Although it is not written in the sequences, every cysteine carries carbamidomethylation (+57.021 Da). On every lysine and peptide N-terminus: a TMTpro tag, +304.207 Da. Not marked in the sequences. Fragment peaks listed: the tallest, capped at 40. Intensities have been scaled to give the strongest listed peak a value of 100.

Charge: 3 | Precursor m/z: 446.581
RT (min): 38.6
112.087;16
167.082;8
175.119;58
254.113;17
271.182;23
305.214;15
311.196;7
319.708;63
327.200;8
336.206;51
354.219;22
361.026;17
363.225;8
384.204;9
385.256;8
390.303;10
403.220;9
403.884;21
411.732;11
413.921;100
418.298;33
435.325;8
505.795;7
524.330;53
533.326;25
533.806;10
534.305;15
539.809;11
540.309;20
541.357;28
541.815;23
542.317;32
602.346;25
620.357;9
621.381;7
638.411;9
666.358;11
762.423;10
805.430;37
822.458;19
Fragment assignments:
  175.119 y1+ +R
  541.357 y4+ +PIR
  271.182 y4++
  638.411 y5+ +P
  319.708 y5++
  418.298 b1+ +I
  533.326 b2+ +D
  524.330 y4-NH3+
  621.381 y5-NH3+
  311.196 y5-NH3++
  354.219 y6-H3PO4++
  822.458 y7-H3PO4+
  411.732 y7-H3PO4++
  602.346 b3-H3PO4+
  390.303 a1+
  413.921 precursor-H3PO4+++
  112.087 R-NH3 immonium
  305.214 whole tag
Candidates, best first:
1) IDS(ph)PPIRR - confident, 99%
Mods: phosphorylation on S3
Formula: C49[13C]7H98N15[15N]2O18P
Calculated mass: 1336.7189 Da
Intensity explained: 60%
Backbone bonds with an ion: 5 of 7
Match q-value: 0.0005
From protein: SLIT-ROBO Rho GTPase-activating protein 1 (SRGAP1, Q7Z6B7)
Protein's organism: Homo sapiens
Measured neutral mass: 1336.721 Da
Stretches of unproven order: P5-R7

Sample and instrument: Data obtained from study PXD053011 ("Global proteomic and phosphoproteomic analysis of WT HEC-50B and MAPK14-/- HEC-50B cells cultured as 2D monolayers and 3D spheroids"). Source species: Homo sapiens. Conditions of this sample: strain: HEC-50B; material: cells; time: 12 days culture; extract: phosphopeptides (Fe-NTA enrichment); mixed conditions: wild type and MAPK14 knockout, 2D monolayer and 3D spheroid; fraction: 1. Protease used: trypsin. The instrument in this experiment was Orbitrap Exploris 480; ions were fragmented by HCD.